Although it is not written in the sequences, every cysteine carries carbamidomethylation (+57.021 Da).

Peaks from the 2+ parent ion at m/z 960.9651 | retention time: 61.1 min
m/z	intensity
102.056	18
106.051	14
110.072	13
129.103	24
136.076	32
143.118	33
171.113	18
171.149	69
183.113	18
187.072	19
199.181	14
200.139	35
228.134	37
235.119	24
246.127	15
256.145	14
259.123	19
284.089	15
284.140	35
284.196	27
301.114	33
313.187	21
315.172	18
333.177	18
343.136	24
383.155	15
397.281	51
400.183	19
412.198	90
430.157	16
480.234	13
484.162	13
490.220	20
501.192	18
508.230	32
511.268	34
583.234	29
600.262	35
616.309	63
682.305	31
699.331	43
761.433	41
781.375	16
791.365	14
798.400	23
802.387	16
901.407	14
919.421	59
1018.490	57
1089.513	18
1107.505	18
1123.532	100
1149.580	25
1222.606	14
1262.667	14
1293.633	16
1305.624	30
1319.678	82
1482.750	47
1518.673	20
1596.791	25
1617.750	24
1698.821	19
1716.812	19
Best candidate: VVNGEEAVPHSWPWQVS (very strong, 99%)
Mods: none
Formula: C88H125N23O26
Calculated monoisotopic mass: 1919.9166 Da
Explained intensity: 41%
Backbone bonds with an ion: 9 of 16
Residues whose order the peaks leave open: V1-N3, G4-E6, P9-S11, P13-W14
Peaks accounted for:
1123.53,y(9)
412.20,int. PWQ
171.15,a(2)
616.31,y(5)
699.33,b(7)
511.27,int. PWQV
301.11,int. NGE
508.23,int. PHSW
682.31,b(7)-17
1305.62,b(12)
798.40,b(8)
313.19,b(3)
1716.81,b(15)
400.18,int. VNGE
102.06,immonium E
333.18,y(3)
1293.63,y(11)
802.39,y(6)
781.38,b(8)-17
430.16,int. NGEE
791.37,int. PHSWPW
106.05,y(1)
1222.61,y(10)
110.07,immonium H

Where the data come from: Organism of origin: Mus musculus. Measurement was carried out with no protease digestion. Instrument | Q Exactive.